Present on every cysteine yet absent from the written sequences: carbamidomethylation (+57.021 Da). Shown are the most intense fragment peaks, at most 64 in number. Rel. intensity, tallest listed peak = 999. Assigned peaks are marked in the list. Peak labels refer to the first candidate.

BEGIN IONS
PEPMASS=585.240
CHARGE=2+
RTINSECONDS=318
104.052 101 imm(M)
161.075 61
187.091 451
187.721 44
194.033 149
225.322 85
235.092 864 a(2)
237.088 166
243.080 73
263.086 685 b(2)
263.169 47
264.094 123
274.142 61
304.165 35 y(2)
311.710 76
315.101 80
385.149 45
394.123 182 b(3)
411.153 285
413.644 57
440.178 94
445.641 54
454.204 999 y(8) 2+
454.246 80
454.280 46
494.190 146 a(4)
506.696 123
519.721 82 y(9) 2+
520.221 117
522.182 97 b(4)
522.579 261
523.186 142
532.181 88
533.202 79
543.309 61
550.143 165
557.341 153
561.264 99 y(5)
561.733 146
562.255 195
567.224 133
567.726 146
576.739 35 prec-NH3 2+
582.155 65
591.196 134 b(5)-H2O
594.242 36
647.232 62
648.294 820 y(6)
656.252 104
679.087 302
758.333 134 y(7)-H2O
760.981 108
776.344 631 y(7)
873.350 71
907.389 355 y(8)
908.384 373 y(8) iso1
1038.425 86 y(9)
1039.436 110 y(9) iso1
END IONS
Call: MMMQSGEAER 99%
Mods: none; Calculated monoisotopic mass: 1168.4675 Da; Backbone bonds with an ion: 6 of 9; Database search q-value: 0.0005; Source protein: ADP/ATP translocase (SLC25A31, F7DPW3); Species: Equus caballus; Measured neutral mass: 1168.465 Da

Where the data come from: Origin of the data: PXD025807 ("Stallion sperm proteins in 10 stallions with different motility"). Taxonomy: Equus caballus. Sample conditions: material: spermatozoa; method: reversed-phase UHPLC, positive ESI, Q-TOF, auto MS/MS, label-free. Protease: trypsin. Fragmentation type: CID.